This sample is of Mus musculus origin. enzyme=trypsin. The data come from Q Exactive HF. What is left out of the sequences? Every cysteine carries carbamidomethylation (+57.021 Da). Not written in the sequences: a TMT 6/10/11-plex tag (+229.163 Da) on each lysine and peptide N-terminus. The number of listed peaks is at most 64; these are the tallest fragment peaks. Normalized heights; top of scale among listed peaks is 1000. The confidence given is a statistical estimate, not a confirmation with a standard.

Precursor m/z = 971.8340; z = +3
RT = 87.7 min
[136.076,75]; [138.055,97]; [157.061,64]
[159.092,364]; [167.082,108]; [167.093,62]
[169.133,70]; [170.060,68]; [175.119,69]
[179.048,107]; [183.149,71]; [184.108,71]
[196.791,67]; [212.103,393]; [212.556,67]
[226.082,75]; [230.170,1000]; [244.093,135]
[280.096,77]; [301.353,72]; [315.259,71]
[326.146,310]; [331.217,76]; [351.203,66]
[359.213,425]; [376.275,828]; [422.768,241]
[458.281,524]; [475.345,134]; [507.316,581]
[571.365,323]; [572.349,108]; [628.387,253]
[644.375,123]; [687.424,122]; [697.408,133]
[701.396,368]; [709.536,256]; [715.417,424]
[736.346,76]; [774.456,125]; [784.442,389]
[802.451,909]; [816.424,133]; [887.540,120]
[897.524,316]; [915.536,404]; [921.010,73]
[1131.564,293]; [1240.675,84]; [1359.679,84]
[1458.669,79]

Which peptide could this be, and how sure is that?
EVLGSSLPNNWQDISLDDGHMK (confidence 99%)

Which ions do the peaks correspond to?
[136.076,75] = ?; [138.055,97] = ?; [157.061,64] = ?
[159.092,364] = immonium W; [167.082,108] = ?; [167.093,62] = ?
[169.133,70] = ?; [170.060,68] = ?; [175.119,69] = ?
[179.048,107] = ?; [183.149,71] = ?; [184.108,71] = int(PN-28)
[196.791,67] = ?; [212.103,393] = int(PN); [212.556,67] = ?
[226.082,75] = ?; [230.170,1000] = tag ion; [244.093,135] = int(QD)
[280.096,77] = ?; [301.353,72] = ?; [315.259,71] = ?
[326.146,310] = int(PNN); [331.217,76] = a1; [351.203,66] = y4^2
[359.213,425] = b1; [376.275,828] = y1; [422.768,241] = ?
[458.281,524] = b2; [475.345,134] = ?; [507.316,581] = y2
[571.365,323] = b3; [572.349,108] = ?; [628.387,253] = b4
[644.375,123] = y3; [687.424,122] = a5; [697.408,133] = b5-18
[701.396,368] = y4; [709.536,256] = ?; [715.417,424] = b5
[736.346,76] = ?; [774.456,125] = a6; [784.442,389] = b6-18
[802.451,909] = b6; [816.424,133] = y5; [887.540,120] = a7
[897.524,316] = b7-18; [915.536,404] = b7; [921.010,73] = ?
[1131.564,293] = y8; [1240.675,84] = b10; [1359.679,84] = y10
[1458.669,79] = ?

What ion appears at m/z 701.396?
The m/z 701.396 peak is y4, meaning the last 4 residues (GHMK), charge 1+.

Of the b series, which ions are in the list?
b1, b2, b3, b4, b5, b6, b7 and b10.